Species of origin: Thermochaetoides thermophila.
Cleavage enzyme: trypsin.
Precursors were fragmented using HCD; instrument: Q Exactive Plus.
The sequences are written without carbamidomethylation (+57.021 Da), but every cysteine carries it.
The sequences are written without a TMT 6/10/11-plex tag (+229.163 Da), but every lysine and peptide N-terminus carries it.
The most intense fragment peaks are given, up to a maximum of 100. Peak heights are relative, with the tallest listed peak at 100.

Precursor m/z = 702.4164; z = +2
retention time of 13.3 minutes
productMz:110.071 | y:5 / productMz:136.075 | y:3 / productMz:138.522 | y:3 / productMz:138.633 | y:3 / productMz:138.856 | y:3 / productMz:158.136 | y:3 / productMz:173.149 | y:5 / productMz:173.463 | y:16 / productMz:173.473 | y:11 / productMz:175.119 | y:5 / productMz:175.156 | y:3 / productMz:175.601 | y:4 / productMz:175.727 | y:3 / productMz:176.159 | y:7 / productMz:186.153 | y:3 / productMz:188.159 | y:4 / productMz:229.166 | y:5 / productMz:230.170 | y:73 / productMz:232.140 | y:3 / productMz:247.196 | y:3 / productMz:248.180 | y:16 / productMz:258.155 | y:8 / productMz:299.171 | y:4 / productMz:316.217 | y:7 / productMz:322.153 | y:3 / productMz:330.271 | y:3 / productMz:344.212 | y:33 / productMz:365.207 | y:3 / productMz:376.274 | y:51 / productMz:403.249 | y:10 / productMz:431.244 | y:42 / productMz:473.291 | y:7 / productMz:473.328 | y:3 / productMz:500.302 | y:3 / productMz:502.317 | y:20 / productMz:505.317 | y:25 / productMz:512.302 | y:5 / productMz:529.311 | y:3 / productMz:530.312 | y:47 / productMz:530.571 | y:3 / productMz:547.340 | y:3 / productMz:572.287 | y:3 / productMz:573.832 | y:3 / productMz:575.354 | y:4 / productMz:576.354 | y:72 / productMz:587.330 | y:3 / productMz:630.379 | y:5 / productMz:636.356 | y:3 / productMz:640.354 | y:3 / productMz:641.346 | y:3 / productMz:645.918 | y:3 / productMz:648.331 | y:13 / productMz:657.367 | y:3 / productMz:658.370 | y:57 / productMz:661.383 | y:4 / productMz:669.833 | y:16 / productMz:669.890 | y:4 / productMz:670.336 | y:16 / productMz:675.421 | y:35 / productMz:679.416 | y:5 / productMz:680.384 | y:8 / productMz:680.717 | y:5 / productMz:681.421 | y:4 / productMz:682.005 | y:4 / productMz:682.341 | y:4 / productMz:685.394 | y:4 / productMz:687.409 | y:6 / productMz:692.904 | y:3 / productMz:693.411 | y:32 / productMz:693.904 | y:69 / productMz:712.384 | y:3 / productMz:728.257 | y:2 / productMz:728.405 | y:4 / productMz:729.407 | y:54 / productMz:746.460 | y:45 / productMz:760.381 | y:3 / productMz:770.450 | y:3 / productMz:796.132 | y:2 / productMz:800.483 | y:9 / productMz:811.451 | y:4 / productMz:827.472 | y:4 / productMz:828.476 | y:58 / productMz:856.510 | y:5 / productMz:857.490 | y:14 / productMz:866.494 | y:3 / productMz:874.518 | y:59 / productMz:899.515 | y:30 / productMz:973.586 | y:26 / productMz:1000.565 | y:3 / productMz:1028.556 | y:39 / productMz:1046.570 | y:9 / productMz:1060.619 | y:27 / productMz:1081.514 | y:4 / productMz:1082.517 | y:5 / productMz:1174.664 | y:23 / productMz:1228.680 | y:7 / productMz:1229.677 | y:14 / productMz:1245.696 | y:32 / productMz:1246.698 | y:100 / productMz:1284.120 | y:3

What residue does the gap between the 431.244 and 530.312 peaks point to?
gap=99.068; residue=valine (V); residue mass=99.068

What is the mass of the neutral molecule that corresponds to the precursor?
1402.818 Da. Working: subtract the proton mass 1.00728 from the m/z, then multiply by 2.

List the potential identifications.
NSVQAVAEK
How sure: secure, 99%
Lower-ranked matches: none close

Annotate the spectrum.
{"intact tag": 230.170, "y3": 576.354, "precursor-NH3++": 693.904, "y6": 874.518, "b6": 828.476, "b4": 658.370, "b5": 729.407, "y1": 376.274, "b3": 530.312, "y5": 746.460, "b2": 431.244, "b8": 1028.556, "y4": 675.421, "b1": 344.212, "precursor-H2O++": 693.411, "b7": 899.515, "y8": 1060.619, "y7": 973.586, "y2": 505.317, "a3": 502.317, "y6-NH3": 857.490, "a2": 403.249, "a6": 800.483, "a1": 316.217, "y6-H2O": 856.510, "b3-H2O": 512.302, "a4": 630.379, "int(VQA)": 299.171, "b6-NH3": 811.451, "b5-NH3": 712.384, "b4-NH3": 641.346, "b4-H2O": 640.354, "a8": 1000.565}

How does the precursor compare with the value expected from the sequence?
The calculated m/z is 702.4166, so the error is -0.2 ppm.

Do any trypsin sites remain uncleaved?
None were missed.

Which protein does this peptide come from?
Protein-serine/threonine kinase (CTHT_0061220, G0SF91, Chaetomium thermophilum), residues 253 to 261.

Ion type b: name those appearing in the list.
b1, b2, b3, b4, b5, b6, b7 and b8.